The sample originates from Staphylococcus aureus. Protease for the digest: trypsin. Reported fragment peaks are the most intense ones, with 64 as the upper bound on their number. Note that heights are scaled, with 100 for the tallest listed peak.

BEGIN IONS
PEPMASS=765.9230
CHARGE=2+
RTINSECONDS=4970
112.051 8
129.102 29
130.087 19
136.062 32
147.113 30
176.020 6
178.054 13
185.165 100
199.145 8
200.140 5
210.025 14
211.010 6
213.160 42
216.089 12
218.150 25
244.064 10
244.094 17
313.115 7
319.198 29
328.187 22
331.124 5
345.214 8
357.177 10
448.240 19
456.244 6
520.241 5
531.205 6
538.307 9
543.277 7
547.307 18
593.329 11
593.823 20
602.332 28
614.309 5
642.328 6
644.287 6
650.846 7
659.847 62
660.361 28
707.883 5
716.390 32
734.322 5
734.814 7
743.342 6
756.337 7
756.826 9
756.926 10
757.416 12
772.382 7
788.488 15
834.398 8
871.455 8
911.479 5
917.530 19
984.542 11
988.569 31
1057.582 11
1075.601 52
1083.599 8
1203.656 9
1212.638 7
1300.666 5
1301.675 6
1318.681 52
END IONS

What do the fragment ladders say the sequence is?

Precursor (2+) at m/z 765.9230: neutral mass 1529.831 Da.

y ions in order from the C-terminus, measured from water plus a proton (19.018):
y1 147.113: +128.095 = K
y2 218.150: +71.037 = A
y3 319.198: +101.048 = T
y4 448.240: +129.042 = E
y5 547.307: +99.067 = V
y7 788.488: +241.181 = maybe K + L/I; order not shown
y8 917.530: +129.042 = E
y9 988.569: +71.039 = A
y10 1075.601: +87.032 = S
y11 1203.656: +128.055 = Q
y12 1318.681: +115.025 = D
Difference between MH+ and the last y ion: 212.16 = maybe L/I + V; order not shown

b series from the N-terminal end, starting value H+ (1.007):
b2 213.160: +212.153 = maybe L/I + V; order not shown
b3 328.187: +115.027 = D
b4 456.244: +128.057 = Q
b5 543.277: +87.033 = S
b6 614.309: +71.032 = A
b8 871.455: +257.146 = maybe E + K, or R + T; order not shown
b9 984.542: +113.087 = L/I
b10 1083.599: +99.057 = V
b11 1212.638: +129.039 = E
From the final b ion to the full peptide (MH+, water subtracted): 300.19 = residues not identified by this step

Joining the ladders at b 871.455 and y 788.488: 128.10 = K

Reading, N- to C-terminus: [gap 212.153]DQSAEKLVETAK (unresolved stretches are given as masses). Leu and Ile weigh the same, so both are written L.

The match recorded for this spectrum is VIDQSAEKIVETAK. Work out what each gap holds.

VI weighs 212.152, for the gap of 212.153.
The peptide's calculated mass is 1529.830 Da.

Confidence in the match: 0.99
Fragment annotation:
y1-H2O	129.102
y1-NH3	130.087
y1	147.113
a2	185.165
y2-H2O	200.140
b2	213.160
y2	218.150
DQ internal	244.094
DQS-H2O internal	313.115
y3	319.198
b3	328.187
DQS internal	331.124
IDQ internal	357.177
y4	448.240
b4	456.244
y10^2	538.307
b5	543.277
y5	547.307
y11-H2O^2	593.329
y11-NH3^2	593.823
y11^2	602.332
b6	614.309
y12-H2O^2	650.846
y12^2	659.847
y13-NH3^2	707.883
y13^2	716.390
p-H2O^2	756.926
p-NH3^2	757.416
y7	788.488
b8	871.455
y8	917.530
b9	984.542
y9	988.569
y10-H2O	1057.582
y10	1075.601
b10	1083.599
y11	1203.656
b11	1212.638
y12-H2O	1300.666
y12-NH3	1301.675
y12	1318.681